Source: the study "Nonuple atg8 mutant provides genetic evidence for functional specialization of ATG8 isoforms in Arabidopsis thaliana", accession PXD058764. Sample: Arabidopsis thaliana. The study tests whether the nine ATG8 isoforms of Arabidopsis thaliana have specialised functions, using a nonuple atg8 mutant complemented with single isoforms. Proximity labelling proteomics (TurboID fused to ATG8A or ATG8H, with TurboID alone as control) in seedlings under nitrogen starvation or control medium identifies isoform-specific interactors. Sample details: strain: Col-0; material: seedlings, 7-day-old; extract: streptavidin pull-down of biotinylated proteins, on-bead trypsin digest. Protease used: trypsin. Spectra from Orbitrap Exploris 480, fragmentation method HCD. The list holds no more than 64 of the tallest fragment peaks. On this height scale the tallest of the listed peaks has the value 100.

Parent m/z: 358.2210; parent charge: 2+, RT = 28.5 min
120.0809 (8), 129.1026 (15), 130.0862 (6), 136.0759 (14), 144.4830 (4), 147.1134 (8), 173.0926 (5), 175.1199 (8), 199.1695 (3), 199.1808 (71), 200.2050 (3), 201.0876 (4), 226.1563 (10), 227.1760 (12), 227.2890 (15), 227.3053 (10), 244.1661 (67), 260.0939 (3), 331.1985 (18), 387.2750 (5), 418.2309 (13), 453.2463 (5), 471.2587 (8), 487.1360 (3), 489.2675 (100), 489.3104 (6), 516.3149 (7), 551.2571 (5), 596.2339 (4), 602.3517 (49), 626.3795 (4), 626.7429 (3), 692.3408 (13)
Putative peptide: LLASSPK
Conf.: near certain, 99%
Other contenders: nothing close
Elemental formula: C32H58N8O10
Explained intensity: 74%
Residues whose order the peaks leave open: none
Fragment annotation:
489.2675 y5
199.1808 a2
244.1661 y2
602.3517 y6
331.1985 y3
129.1026 y1-H2O
418.2309 y4
227.1760 b2
226.1563 y2-H2O
147.1134 y1
471.2587 y5-H2O
130.0862 y1-NH3